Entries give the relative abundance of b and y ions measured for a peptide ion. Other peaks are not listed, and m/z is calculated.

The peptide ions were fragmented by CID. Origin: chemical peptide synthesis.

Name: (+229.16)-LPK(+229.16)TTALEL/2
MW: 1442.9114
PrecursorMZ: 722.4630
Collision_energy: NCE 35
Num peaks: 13
343.254 26 b1
449.810 4 b4^2+
500.334 13 b5^2+
535.852 36 b6^2+
551.339 2 y8^2+
592.394 47 b7^2+
647.361 2 y6
656.916 100 b8^2+
797.565 2 b3
1004.619 1 y7
1070.697 3 b6
1101.672 60 y8
1183.781 2 b7

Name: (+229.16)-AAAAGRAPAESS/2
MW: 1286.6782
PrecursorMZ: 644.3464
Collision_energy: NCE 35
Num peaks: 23
301.207 16 b1
364.224 19 b6^2+
372.244 15 b2
393.162 2 y4
399.743 11 b7^2+
443.282 16 b3
448.269 3 b8^2+
483.788 10 b9^2+
490.214 12 y5
514.319 13 b4
548.309 100 b10^2+
561.251 11 y6
571.340 7 b5
591.825 48 b11^2+
717.353 2 y7
727.441 9 b6
774.374 11 y8
798.478 6 b7
845.411 16 y9
916.448 20 y10
966.568 3 b9
987.485 29 y11
1095.611 4 b10

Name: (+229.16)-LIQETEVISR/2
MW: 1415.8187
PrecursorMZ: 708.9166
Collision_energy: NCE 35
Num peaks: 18
262.151 4 y2
343.254 70 b1
375.235 5 y3
417.222 1 y7^2+
456.338 52 b2
474.303 75 y4
584.397 36 b3
603.346 7 y5
704.394 25 y6
713.440 8 b4
814.487 12 b5
833.436 19 y7
943.530 86 b6
961.495 57 y8
1042.598 49 b7
1074.579 100 y9
1155.682 27 b8
1242.714 19 b9

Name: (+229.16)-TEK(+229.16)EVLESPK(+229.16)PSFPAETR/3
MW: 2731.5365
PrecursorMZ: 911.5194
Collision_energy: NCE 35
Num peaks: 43
276.167 2 y2
287.153 2 y5^2+
331.218 2 b1
360.687 1 y6^2+
404.203 1 y7^2+
460.260 9 b2
473.784 14 b4^2+
523.318 11 b5^2+
573.299 10 y5
579.860 11 b6^2+
631.359 6 y9^2+
644.382 44 b7^2+
679.885 36 y10^2+
687.898 16 b8^2+
720.367 11 y6
723.401 38 y11^2+
736.424 6 b9^2+
787.922 6 y12^2+
807.400 7 y7
817.518 11 b3
844.464 12 y13^2+
893.999 36 y14^2+
904.452 21 y8
915.053 9 b10^2+
946.561 14 b4
958.520 9 y15^2+
1007.095 5 b12^2+
1045.629 6 b5
1080.630 11 b13^2+
1129.156 6 b14^2+
1137.149 10 y16^2+
1158.714 12 b6
1164.675 5 b15^2+
1201.670 6 y17^2+
1229.196 47 b16^2+
1279.720 23 b17^2+
1287.756 100 b7
1358.763 15 y10
1374.788 10 b8
1445.795 16 y11
1574.838 5 y12
1687.922 2 y13
1829.099 2 b10

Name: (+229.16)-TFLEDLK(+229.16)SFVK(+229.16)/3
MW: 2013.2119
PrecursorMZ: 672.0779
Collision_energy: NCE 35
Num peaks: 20
331.218 3 b1
376.276 14 y1
475.344 6 y2
478.286 3 b2
533.855 7 y5^2+
590.397 100 y6^2+
591.370 15 b3
622.413 8 y3
647.910 11 y7^2+
653.395 57 b7^2+
696.911 4 b8^2+
709.445 10 y4
712.432 7 y8^2+
720.413 5 b4
768.974 6 y9^2+
770.445 7 b9^2+
819.979 8 b10^2+
835.440 38 b5
842.508 14 y10^2+
948.524 2 b6

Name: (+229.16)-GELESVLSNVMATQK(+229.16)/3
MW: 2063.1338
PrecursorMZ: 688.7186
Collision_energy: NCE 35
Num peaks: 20
376.276 100 y1
404.233 8 y5^2+
504.334 73 y2
554.305 4 y8^2+
605.382 73 y3
610.847 12 y9^2+
658.361 50 b4
660.381 23 y10^2+
676.419 96 y4
745.393 4 b5
807.460 81 y5
844.461 42 b6
889.482 8 y14^2+
906.528 4 y6
957.545 27 b7
1044.578 8 b8
1158.620 12 b9
1220.687 4 y9
1257.689 19 b10
1388.729 4 b11

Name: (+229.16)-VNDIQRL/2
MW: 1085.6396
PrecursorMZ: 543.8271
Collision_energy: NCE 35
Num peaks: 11
322.690 2 y5^2+
329.239 5 b1
416.262 11 y3
443.282 5 b2
478.280 37 b6^2+
529.346 91 y4
558.308 100 b3
644.373 4 y5
671.393 16 b4
758.416 11 y6
799.451 11 b5

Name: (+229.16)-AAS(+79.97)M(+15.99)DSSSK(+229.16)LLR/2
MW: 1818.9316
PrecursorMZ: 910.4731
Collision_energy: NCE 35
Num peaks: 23
288.203 2 y2
301.207 6 b1
372.244 11 b2
401.287 4 y3
510.324 3 y7^2+
641.355 2 y9^2+
686.278 2 b4
724.854 1 y10^2+
758.545 8 y4
760.373 2 y11^2+
766.875 1 b10^2+
801.305 37 b5
823.417 7 b11^2+
845.577 15 y5
932.609 8 y6
1019.641 100 y7
1134.668 6 y8
1281.703 13 y9
1419.659 2 b9
1448.702 3 y10
1519.739 2 y11
1532.743 3 b10
1645.827 7 b11

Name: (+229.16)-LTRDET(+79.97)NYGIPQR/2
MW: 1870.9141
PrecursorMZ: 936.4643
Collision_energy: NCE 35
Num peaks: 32
343.254 5 b1
400.230 60 y3
424.225 3 y7^2+
444.302 4 b2
513.314 9 y4
514.732 2 y8^2+
570.336 25 y5
579.253 6 y9^2+
600.403 17 b3
636.766 3 y10^2+
651.800 23 b8^2+
680.311 8 b9^2+
714.817 9 y11^2+
715.430 99 b4
733.399 22 y6
736.853 26 b10^2+
765.341 5 y12^2+
785.379 10 b11^2+
844.473 37 b5
847.442 100 y7
849.409 20 b12^2+
1025.487 6 b6
1028.456 13 y8
1139.530 20 b7
1157.499 24 y9
1272.526 8 y10
1302.593 19 b8
1359.614 7 b9
1428.627 2 y11
1472.698 50 b10
1529.674 1 y12
1697.810 5 b12

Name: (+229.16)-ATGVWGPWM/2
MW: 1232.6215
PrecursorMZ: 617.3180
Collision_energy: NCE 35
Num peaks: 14
301.207 2 b1
336.138 2 y2
402.255 1 b2
433.190 37 y3
459.276 2 b3
490.212 52 y4
558.345 100 b4
676.291 74 y5
744.424 69 b5
801.446 58 b6
832.381 1 y7
898.498 1 b7
933.429 2 y8
1084.578 6 b8

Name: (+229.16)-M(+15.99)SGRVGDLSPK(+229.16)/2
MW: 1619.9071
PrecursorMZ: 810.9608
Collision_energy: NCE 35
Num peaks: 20
376.276 6 y1
377.206 3 b1
472.784 2 y7^2+
473.328 39 y2
474.742 20 b7^2+
560.361 7 y3
579.346 4 y9^2+
623.327 3 b10^2+
673.445 100 y4
677.360 2 b4
776.429 4 b5
788.472 3 y5
833.450 1 b6
845.493 2 y6
944.561 3 y7
948.477 48 b7
1061.561 3 b8
1148.593 4 b9
1244.716 1 y10
1245.646 4 b10

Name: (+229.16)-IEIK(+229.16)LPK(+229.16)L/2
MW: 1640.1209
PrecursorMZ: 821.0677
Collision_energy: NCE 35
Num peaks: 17
343.254 11 b1
471.823 6 b4^2+
472.297 36 b2
489.360 6 y2
528.881 11 y5^2+
576.891 17 b6^2+
585.381 47 b3
586.413 100 y3
649.944 30 y7^2+
699.497 43 y4
755.520 54 b7^2+
942.639 55 b4
1055.723 74 b5
1056.755 56 y5
1152.776 2 b6
1169.839 30 y6
1298.881 27 y7